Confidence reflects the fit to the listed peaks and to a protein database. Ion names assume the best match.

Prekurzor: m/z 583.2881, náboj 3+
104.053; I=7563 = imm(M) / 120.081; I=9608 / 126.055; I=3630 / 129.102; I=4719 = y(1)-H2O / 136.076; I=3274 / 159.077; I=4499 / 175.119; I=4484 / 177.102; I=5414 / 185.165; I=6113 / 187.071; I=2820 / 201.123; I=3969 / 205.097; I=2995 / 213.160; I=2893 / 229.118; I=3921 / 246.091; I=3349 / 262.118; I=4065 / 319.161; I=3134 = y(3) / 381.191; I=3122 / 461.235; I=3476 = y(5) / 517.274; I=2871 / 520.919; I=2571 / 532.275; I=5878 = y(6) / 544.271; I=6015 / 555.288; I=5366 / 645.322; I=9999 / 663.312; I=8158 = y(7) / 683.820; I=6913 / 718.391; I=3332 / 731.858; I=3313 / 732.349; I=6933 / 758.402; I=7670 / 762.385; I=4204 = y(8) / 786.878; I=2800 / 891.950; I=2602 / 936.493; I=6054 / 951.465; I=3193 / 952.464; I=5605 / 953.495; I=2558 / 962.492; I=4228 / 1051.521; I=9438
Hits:
  ATTVGEINEAVMAAAN[+0.9840]GK, 85%
Chemical formula: C72H122N20O28S; Calculated mass: 1746.8458 Da; Mass error: -1.9 ppm; Matched intensity: 19%; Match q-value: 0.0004; Organism: Rhizobium johnstonii; Neutral mass: 1746.842 Da

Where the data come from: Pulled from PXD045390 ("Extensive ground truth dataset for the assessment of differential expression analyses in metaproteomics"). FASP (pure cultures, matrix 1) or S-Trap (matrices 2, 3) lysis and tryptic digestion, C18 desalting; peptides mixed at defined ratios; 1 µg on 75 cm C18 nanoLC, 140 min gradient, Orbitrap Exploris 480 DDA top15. The digesting enzyme was trypsin. Run on Orbitrap Exploris 480, fragmented with HCD.